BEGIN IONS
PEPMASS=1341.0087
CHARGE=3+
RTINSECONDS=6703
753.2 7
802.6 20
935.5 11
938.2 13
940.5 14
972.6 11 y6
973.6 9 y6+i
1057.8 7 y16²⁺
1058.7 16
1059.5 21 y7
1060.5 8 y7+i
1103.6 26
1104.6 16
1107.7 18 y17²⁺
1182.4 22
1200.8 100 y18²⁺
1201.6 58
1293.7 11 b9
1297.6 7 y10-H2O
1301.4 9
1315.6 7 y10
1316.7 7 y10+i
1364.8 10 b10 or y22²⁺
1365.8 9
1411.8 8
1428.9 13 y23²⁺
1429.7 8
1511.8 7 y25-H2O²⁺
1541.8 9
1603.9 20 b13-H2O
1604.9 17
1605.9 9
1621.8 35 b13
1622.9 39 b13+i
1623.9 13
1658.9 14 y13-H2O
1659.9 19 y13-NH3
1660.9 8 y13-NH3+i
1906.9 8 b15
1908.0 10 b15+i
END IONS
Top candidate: [+304.2071]-ANYLSQALQAGTVWVN[+0.9840]C[+57.0215]YDVFGAQSPFGGYK[+304.2071] (possible, 60%); alternatively [+304.2071]-ANYLSQALQAGTVWVNC[+57.0215]YDVFGAQ[+0.9840]SPFGGYK[+304.2071] (unlikely, 15%)
Observed mass: 4020.004 Da

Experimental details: The sample was prepared from Homo sapiens. Sample conditions: material: retina (macular punch inferior to fovea); mixed in multiplex: post-mortem interval 12 h and 18 h, 7 donors; fraction: high pH fraction 35% acetonitrile. The proteins were cleaved with trypsin. Instrument and fragmentation method: Orbitrap Eclipse, CID. Fragment m/z values are accurate only to about 0.5.